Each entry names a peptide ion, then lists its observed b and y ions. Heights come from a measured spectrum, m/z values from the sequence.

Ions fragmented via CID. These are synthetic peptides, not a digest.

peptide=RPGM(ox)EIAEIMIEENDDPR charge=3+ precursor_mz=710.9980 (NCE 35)
254.161(3.7%) (b2)
272.172(45.5%) (y2)
294.134(2.4%) (b5++)
311.183(1.3%) (b3)
373.159(5.3%) (y6++)
386.195(0.3%) (b7++)
387.199(8.1%) (y3)
458.218(9.4%) (b4)
494.223(9.1%) (y8++)
502.226(14.7%) (y4)
507.258(13.2%) (b9++)
572.778(31.8%) (b10++)
587.261(4.2%) (b5)
616.269(47.0%) (y5)
616.285(47.0%) (y10++)
629.320(53.1%) (b11++)
693.841(100.0%) (b12++)
716.325(4.7%) (y12++)
745.311(27.6%) (y6)
758.363(23.8%) (b13++)
771.382(6.0%) (b7)
815.384(19.2%) (b14++)
837.388(4.4%) (y14++)
872.898(20.9%) (b15++)
874.354(37.7%) (y7)
900.424(9.8%) (b8)
930.411(95.2%) (b16++)
939.416(7.6%) (y16++)
978.938(6.7%) (b17++)
987.438(19.6%) (y8)
1013.508(5.7%) (b9)
1118.478(4.4%) (y9)
1144.549(9.1%) (b10)
1231.562(0.9%) (y10)
1257.633(2.5%) (b11)
1360.605(0.3%) (y11)
1386.676(1.4%) (b12)
1431.642(0.4%) (y12)

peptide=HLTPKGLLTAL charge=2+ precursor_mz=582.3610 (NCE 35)
203.139(2.8%) (y2)
251.150(72.8%) (b2)
304.187(4.2%) (y3)
352.198(27.3%) (b3)
358.239(0.4%) (y7++)
374.229(0.9%) (b7++)
406.766(1.2%) (y8++)
417.271(6.9%) (y4)
430.771(9.0%) (b8++)
449.251(1.0%) (b4)
457.289(1.0%) (y9++)
481.295(18.4%) (b9++)
516.814(58.0%) (b10++)
530.355(3.6%) (y5)
577.346(0.3%) (b5)
587.376(0.5%) (y6)
634.367(2.0%) (b6)
715.471(3.6%) (y7)
747.451(6.5%) (b7)
812.524(37.7%) (y8)
860.535(21.4%) (b8)
913.572(100.0%) (y9)
961.583(4.2%) (b9)
1026.656(15.0%) (y10)
1032.620(3.5%) (b10)

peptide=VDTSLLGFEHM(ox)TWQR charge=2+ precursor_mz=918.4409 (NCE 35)
303.178(5.0%) (y2)
316.150(2.3%) (b3)
403.182(0.7%) (b4)
489.257(9.1%) (y3)
502.224(1.5%) (y7++)
516.266(7.4%) (b5)
550.275(0.4%) (b10++)
575.759(6.9%) (y8++)
590.305(23.4%) (y4)
604.269(6.8%) (y9++)
629.350(10.1%) (b6)
660.811(14.8%) (y10++)
674.316(8.3%) (b12++)
686.372(3.7%) (b7)
717.353(10.7%) (y11++)
737.340(19.1%) (y5)
760.869(6.3%) (y12++)
767.356(1.8%) (b13++)
811.393(100.0%) (y13++)
831.385(1.8%) (b14++)
833.440(6.9%) (b8)
868.907(15.2%) (y14++)
874.399(43.1%) (y6)
962.483(5.9%) (b9)
1003.441(30.7%) (y7)
1099.542(15.2%) (b10)
1150.510(42.7%) (y8)
1207.531(79.3%) (y9)
1246.577(10.2%) (b11)
1320.615(26.6%) (y10)
1347.625(5.9%) (b12)
1433.699(1.1%) (y11)
1520.731(6.9%) (y12)
1533.704(3.3%) (b13)
1621.779(0.3%) (y13)
1661.763(5.4%) (b14)

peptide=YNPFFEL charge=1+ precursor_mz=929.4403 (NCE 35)
278.114(0.2%) (b2)
375.166(0.2%) (b3)
408.213(1.6%) (y3)
522.235(6.5%) (b4)
555.281(1.2%) (y4)
652.334(100.0%) (y5)
669.303(14.2%) (b5)
766.377(0.4%) (y6)
798.346(46.4%) (b6)

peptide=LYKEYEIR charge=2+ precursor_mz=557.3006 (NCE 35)
175.119(4.9%) (y1)
277.155(7.9%) (b2)
288.203(49.5%) (y2)
290.658(0.1%) (y4++)
349.181(0.2%) (b5++)
355.179(0.3%) (y5++)
405.250(5.0%) (b3)
413.703(0.4%) (b6++)
417.246(7.0%) (y3)
419.227(100.0%) (y6++)
470.245(1.2%) (b7++)
500.759(30.0%) (y7++)
534.292(25.7%) (b4)
580.309(46.3%) (y4)
697.356(3.6%) (b5)
709.352(92.5%) (y5)
826.398(29.0%) (b6)
837.446(66.2%) (y6)
939.482(5.4%) (b7)
1000.510(3.9%) (y7)

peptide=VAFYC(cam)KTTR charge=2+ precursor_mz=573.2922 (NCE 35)
171.113(2.8%) (b2)
175.119(2.6%) (y1)
253.158(0.1%) (y4++)
276.167(3.9%) (y2)
318.181(8.6%) (b3)
333.174(3.5%) (y5++)
377.214(13.5%) (y3)
385.189(0.5%) (b6++)
414.705(14.5%) (y6++)
435.713(2.0%) (b7++)
481.245(5.6%) (b4)
486.236(0.7%) (b8++)
488.239(100.0%) (y7++)
505.309(13.3%) (y4)
523.758(39.3%) (y8++)
641.275(3.6%) (b5)
665.340(35.3%) (y5)
769.370(2.4%) (b6)
828.403(39.3%) (y6)
870.418(6.1%) (b7)
971.466(3.4%) (b8)
975.472(23.9%) (y7)
1046.509(2.3%) (y8)

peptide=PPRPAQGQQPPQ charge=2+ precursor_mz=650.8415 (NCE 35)
195.113(0.8%) (b2)
244.129(17.5%) (y2)
324.185(3.1%) (b6++)
341.182(64.2%) (y3)
351.214(5.6%) (b3)
416.725(0.7%) (b8++)
448.267(1.3%) (b4)
469.241(1.1%) (y4)
480.754(9.6%) (b9++)
519.304(2.3%) (b5)
529.281(14.7%) (b10++)
553.789(1.0%) (y10++)
577.807(8.2%) (b11++)
597.299(0.6%) (y5)
602.315(7.6%) (y11++)
647.362(0.1%) (b6)
654.321(0.1%) (y6)
704.384(1.7%) (b7)
782.379(0.6%) (y7)
832.442(12.6%) (b8)
853.416(0.1%) (y8)
950.469(6.8%) (y9)
960.501(100.0%) (b9)
1057.554(1.3%) (b10)
1106.570(0.8%) (y10)
1154.607(0.1%) (b11)
1203.623(0.8%) (y11)

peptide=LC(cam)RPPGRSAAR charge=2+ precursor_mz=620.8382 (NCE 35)
274.122(15.2%) (b2)
309.178(1.8%) (y6++)
317.193(3.1%) (y3)
404.225(6.7%) (y4)
430.223(100.0%) (b3)
498.264(24.9%) (b9++)
527.276(14.1%) (b4)
533.782(10.7%) (b10++)
560.326(22.6%) (y5)
564.296(16.6%) (y10++)
681.350(8.4%) (b6)
811.453(80.6%) (y8)
837.451(8.3%) (b7)
924.483(14.1%) (b8)
1066.557(9.3%) (b10)
1127.585(9.1%) (y10)

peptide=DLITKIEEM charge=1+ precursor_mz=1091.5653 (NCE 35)
342.202(4.8%) (b3)
408.144(0.7%) (y3)
443.250(21.4%) (b4)
521.228(0.7%) (y4)
571.345(18.8%) (b5)
649.323(19.9%) (y5)
684.429(93.8%) (b6)
750.370(39.0%) (y6)
813.472(58.2%) (b7)
863.454(9.8%) (y7)
942.514(100.0%) (b8)
976.538(22.6%) (y8)

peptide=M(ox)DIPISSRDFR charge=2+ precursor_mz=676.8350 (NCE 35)
263.070(2.5%) (b2)
322.187(93.9%) (y2)
340.677(0.3%) (y5++)
376.154(3.5%) (b3)
384.193(0.4%) (y6++)
437.214(1.1%) (y3)
440.735(0.3%) (y7++)
473.206(0.9%) (b4)
489.262(7.0%) (y8++)
516.245(0.9%) (b9++)
545.804(100.0%) (y9++)
586.291(1.4%) (b5)
589.779(1.4%) (b10++)
593.315(0.9%) (y4)
673.323(0.1%) (b6)
680.347(0.2%) (y5)
760.355(0.3%) (b7)
767.379(1.3%) (y6)
880.464(0.2%) (y7)
916.456(2.1%) (b8)
977.516(2.4%) (y8)
1031.483(82.7%) (b9)
1090.600(0.5%) (y9)
1178.551(2.6%) (b10)
1205.627(1.5%) (y10)

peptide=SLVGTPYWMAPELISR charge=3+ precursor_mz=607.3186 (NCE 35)
175.119(0.5%) (y1)
188.121(0.1%) (y3++)
201.123(1.4%) (b2)
262.151(4.2%) (y2)
300.192(0.9%) (b3)
309.184(0.2%) (y5++)
357.711(89.4%) (y6++)
375.235(9.5%) (y3)
393.229(12.4%) (y7++)
458.750(3.6%) (y8++)
488.319(9.0%) (y4)
551.789(3.2%) (y9++)
555.314(2.5%) (b6)
617.362(5.1%) (y5)
633.321(1.1%) (y10++)
681.847(1.4%) (y11++)
714.414(100.0%) (y6)
718.377(1.2%) (b7)
732.371(1.0%) (y12++)
760.882(1.7%) (y13++)
785.452(13.1%) (y7)
810.416(2.5%) (y14++)
904.456(1.2%) (b8)
916.492(2.4%) (y8)
1035.497(2.1%) (b9)
1102.571(0.1%) (y9)
1106.534(5.9%) (b10)
1332.629(0.1%) (b12)
1362.688(0.1%) (y11)

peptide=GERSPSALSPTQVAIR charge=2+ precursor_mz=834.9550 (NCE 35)
288.203(1.6%) (y2)
343.172(12.3%) (b3)
359.240(2.8%) (y3)
430.204(6.5%) (b4)
436.253(1.9%) (y8++)
443.225(1.3%) (b9++)
458.309(5.5%) (y4)
491.751(0.2%) (b10++)
492.795(1.5%) (y9++)
527.257(2.8%) (b5)
528.314(1.0%) (y10++)
542.275(2.1%) (b11++)
571.830(0.1%) (y11++)
586.367(2.9%) (y5)
606.304(3.3%) (b12++)
614.289(2.9%) (b6)
620.356(4.2%) (y12++)
655.839(3.5%) (b13++)
663.872(2.3%) (y13++)
685.326(4.5%) (b7)
687.415(5.0%) (y6)
691.357(7.0%) (b14++)
741.923(100.0%) (y14++)
784.468(33.6%) (y7)
798.410(33.4%) (b8)
806.444(8.8%) (y15++)
871.500(34.8%) (y8)
885.442(15.5%) (b9)
982.495(2.4%) (b10)
984.584(20.5%) (y9)
1055.621(12.8%) (y10)
1083.543(5.2%) (b11)
1142.653(7.1%) (y11)
1211.601(7.5%) (b12)
1239.706(52.6%) (y12)
1310.670(5.2%) (b13)
1326.738(38.7%) (y13)
1381.707(9.9%) (b14)
1482.839(0.2%) (y14)
1494.791(22.1%) (b15)